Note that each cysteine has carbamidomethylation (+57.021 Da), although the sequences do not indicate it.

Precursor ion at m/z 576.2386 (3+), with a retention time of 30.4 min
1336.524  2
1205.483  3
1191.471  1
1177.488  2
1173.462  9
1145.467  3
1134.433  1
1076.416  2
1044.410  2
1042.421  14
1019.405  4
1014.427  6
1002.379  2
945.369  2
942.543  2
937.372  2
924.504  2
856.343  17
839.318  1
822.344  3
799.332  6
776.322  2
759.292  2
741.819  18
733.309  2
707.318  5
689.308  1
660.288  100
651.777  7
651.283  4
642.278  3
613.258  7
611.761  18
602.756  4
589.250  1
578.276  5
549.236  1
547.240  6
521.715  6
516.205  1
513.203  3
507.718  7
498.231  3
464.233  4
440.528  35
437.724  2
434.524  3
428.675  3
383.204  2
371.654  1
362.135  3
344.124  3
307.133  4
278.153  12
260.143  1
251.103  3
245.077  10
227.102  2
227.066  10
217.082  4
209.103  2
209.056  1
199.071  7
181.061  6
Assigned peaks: 278.153 y2, 464.233 y3, 578.276 y4, 707.318 y5, 822.344 y6, 937.372 y7, 547.240 y8 2+, 611.761 y9 2+, 660.288 y10 2+, 440.528 y10 3+, 741.819 y11 2+, 799.332 y12 2+, 245.077 b2, 260.143 y2-H2O, 689.308 y5-H2O, 1205.483 y9-NH3, 602.756 y9-H2O 2+, 651.283 y10-H2O 2+, 651.777 y10-NH3 2+, 733.309 y11-NH3 2+, 227.066 b2-H2O, 1002.379 b8-H2O, 217.082 a2, 227.102 int(PE), 383.204 int(PER), 498.231 int(PERD), 516.205 int(ERDD), 613.258 int(PERDD)
Candidate peptides:
1. EDYPERDDENWMK (prob. 99%)
Formula: C73H103N19O28S; Monoisotopic mass: 1725.6941 Da; Mass error: -0.1 ppm; Bonds covered: 11 of 12; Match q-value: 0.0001; From protein: Succinate dehydrogenase [ubiquinone] flavoprotein subunit, mitochondrial (CTHT_0057970, G0SCP6); Position in protein: 597-609

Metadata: The sample is from Thermochaetoides thermophila. Sample conditions: material: purified mitochondrial complex I. Enzymatic digestion was performed using trypsin. For these measurements the instrument was Orbitrap Fusion Lumos and fragmentation was done by HCD.